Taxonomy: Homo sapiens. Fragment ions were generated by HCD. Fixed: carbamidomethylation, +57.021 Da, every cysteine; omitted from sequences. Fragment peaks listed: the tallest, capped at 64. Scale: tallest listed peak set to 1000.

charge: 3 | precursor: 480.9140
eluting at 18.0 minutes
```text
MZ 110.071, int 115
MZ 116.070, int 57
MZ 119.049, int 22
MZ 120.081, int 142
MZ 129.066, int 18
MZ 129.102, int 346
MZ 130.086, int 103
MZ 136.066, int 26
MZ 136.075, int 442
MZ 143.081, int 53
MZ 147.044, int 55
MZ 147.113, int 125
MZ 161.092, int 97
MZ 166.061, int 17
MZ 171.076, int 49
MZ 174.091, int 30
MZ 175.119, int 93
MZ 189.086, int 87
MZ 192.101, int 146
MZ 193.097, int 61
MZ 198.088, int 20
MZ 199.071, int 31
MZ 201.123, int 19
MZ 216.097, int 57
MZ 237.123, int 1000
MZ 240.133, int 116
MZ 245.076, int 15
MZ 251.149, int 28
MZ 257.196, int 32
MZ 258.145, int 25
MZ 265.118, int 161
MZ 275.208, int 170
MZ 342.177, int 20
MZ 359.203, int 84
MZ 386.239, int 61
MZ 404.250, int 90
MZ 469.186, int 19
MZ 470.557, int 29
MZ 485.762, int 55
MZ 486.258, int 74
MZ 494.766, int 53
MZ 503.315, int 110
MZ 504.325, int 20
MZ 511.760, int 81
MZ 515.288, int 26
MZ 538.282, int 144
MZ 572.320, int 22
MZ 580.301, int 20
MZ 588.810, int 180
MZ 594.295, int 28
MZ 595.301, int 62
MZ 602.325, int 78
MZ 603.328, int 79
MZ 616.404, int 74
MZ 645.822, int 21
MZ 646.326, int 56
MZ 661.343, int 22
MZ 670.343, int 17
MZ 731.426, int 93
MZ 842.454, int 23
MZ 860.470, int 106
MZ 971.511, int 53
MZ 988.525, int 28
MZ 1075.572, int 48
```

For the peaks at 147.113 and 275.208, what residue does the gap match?
It works out to 128.095, which fits lysine (K) (residue mass 128.095).

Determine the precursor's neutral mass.
Neutral mass = 3 × (m/z − 1.00728) = 1439.720 Da.

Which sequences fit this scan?
TYTSQEDLVEKK
Match confidence: 99%

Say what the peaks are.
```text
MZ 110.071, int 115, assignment ?
MZ 116.070, int 57, assignment ?
MZ 119.049, int 22, assignment ?
MZ 120.081, int 142, assignment ?
MZ 129.066, int 18, assignment ?
MZ 129.102, int 346, assignment y1-H2O
MZ 130.086, int 103, assignment y1-NH3
MZ 136.066, int 26, assignment ?
MZ 136.075, int 442, assignment imm(Y)
MZ 143.081, int 53, assignment ?
MZ 147.044, int 55, assignment ?
MZ 147.113, int 125, assignment y1
MZ 161.092, int 97, assignment internal TS-CO
MZ 166.061, int 17, assignment ?
MZ 171.076, int 49, assignment internal TS-H2O
MZ 174.091, int 30, assignment ?
MZ 175.119, int 93, assignment ?
MZ 189.086, int 87, assignment internal TS
MZ 192.101, int 146, assignment ?
MZ 193.097, int 61, assignment ?
MZ 198.088, int 20, assignment internal SQ-H2O
MZ 199.071, int 31, assignment ?
MZ 201.123, int 19, assignment ?
MZ 216.097, int 57, assignment internal SQ
MZ 237.123, int 1000, assignment a2
MZ 240.133, int 116, assignment internal EK-H2O
MZ 245.076, int 15, assignment internal ED
MZ 251.149, int 28, assignment ?
MZ 257.196, int 32, assignment y2-H2O
MZ 258.145, int 25, assignment internal EK
MZ 265.118, int 161, assignment b2
MZ 275.208, int 170, assignment y2
MZ 342.177, int 20, assignment ?
MZ 359.203, int 84, assignment ?
MZ 386.239, int 61, assignment y3-H2O
MZ 404.250, int 90, assignment y3
MZ 469.186, int 19, assignment ?
MZ 470.557, int 29, assignment ?
MZ 485.762, int 55, assignment y8-H2O^2
MZ 486.258, int 74, assignment y8-NH3^2
MZ 494.766, int 53, assignment y8^2
MZ 503.315, int 110, assignment y4
MZ 504.325, int 20, assignment ?
MZ 511.760, int 81, assignment ?
MZ 515.288, int 26, assignment ?
MZ 538.282, int 144, assignment y9^2
MZ 572.320, int 22, assignment ?
MZ 580.301, int 20, assignment y10-NH3^2
MZ 588.810, int 180, assignment y10^2
MZ 594.295, int 28, assignment ?
MZ 595.301, int 62, assignment ?
MZ 602.325, int 78, assignment ?
MZ 603.328, int 79, assignment ?
MZ 616.404, int 74, assignment y5
MZ 645.822, int 21, assignment ?
MZ 646.326, int 56, assignment ?
MZ 661.343, int 22, assignment y11-H2O^2
MZ 670.343, int 17, assignment y11^2
MZ 731.426, int 93, assignment y6
MZ 842.454, int 23, assignment y7-H2O
MZ 860.470, int 106, assignment y7
MZ 971.511, int 53, assignment y8-NH3
MZ 988.525, int 28, assignment y8
MZ 1075.572, int 48, assignment y9
```

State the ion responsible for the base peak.
The ion observed at m/z 237.123 is a2. It represents the first 2 residues (TY), charge 1+, minus CO.

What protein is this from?
Complement factor I (CFI, P05156), residues 21 to 32.

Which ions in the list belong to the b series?
b2.